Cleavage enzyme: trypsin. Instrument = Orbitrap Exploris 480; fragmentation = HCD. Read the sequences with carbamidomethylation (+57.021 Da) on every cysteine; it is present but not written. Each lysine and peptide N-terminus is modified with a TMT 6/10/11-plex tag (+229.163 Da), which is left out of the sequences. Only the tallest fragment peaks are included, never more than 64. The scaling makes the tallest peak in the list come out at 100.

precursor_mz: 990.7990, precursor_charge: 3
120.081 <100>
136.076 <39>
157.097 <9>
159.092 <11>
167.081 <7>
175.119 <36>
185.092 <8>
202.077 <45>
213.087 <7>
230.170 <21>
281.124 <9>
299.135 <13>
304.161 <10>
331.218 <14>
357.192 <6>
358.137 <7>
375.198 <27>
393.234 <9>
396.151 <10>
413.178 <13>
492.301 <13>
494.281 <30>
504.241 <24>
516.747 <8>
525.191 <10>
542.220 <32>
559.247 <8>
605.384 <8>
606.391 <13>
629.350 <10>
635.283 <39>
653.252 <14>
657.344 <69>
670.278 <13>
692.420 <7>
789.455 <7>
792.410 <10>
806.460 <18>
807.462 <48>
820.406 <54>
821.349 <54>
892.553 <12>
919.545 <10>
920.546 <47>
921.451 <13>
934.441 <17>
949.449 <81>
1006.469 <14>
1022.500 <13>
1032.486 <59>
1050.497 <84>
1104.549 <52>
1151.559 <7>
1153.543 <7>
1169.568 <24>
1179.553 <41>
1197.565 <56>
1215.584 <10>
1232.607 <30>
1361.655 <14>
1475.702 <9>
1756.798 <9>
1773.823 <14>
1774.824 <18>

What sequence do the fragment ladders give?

The precursor at m/z 990.7990 with charge 3+ has a neutral mass of 2969.375 Da.

The y series is read from the C-terminus and starts from water plus a proton (19.018):
y1 175.119: +156.101 = R
y2 304.161: +129.042 = E
y3 375.198: +71.037 = A
y4 504.241: +129.043 = E
y5 635.283: +131.042 = M
y7 934.441: +299.158 = a gap (could be L/I + W, in either order)
y9 1104.549: +170.108 = a gap (could be A + V, or G + L/I, in either order)
y10 1232.607: +128.058 = Q
y11 1361.655: +129.048 = E
y12 1475.702: +114.047 = N
y ion 1773.823: +298.121 = an unresolved gap
Beyond the last y ion, up to the whole peptide (MH+): 1196.56 = an unresolved gap

b ladder (N-terminus first), start = proton (1.007):
b1 331.218: +330.211 = T with the terminal +229.16
b2 494.281: +163.063 = Y
b3 657.344: +163.063 = Y
b4 820.406: +163.062 = Y
b5 949.449: +129.043 = E
b6 1050.497: +101.048 = T
b7 1197.565: +147.068 = F

These steps get as far as TYYYETF[gap 298.121]NEQ[gap 170.108][gap 299.158]MEAER, leaving the gaps open.

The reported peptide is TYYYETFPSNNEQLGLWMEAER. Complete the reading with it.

298.121 Da is PSN, whose residues add up to 298.128.
170.108 Da is LG, whose residues add up to 170.106.
299.158 Da is LW, whose residues add up to 299.163.
Total: 2969.374 Da calculated, 2969.375 Da from the precursor.

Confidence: confident, 99%
Peak labels:
ion	m/z
imm(F)	120.081
imm(Y)	136.076
int(PS-CO)	157.097
imm(W)	159.092
int(PS-H2O)	167.081
y1	175.119
int(PS)	185.092
cleaved tag	230.170
int(PSN-H2O)	281.124
int(PSN)	299.135
y2	304.161
b1	331.218
int(GLW)	357.192
int(NNE)	358.137
y3	375.198
int(PSNN)	413.178
b2	494.281
y4	504.241
int(PSNNE)	542.220
a3	629.350
y5	635.283
b3	657.344
int(PSNNEQ)	670.278
a4	792.410
b4	820.406
a5	921.451
y7	934.441
b5	949.449
a6	1022.500
b6-H2O	1032.486
b6	1050.497
y9	1104.549
a7	1169.568
b7-H2O	1179.553
b7	1197.565
y10-NH3	1215.584
y10	1232.607
y11	1361.655
y12	1475.702
y15-NH3	1756.798
y15	1773.823
y15 13C	1774.824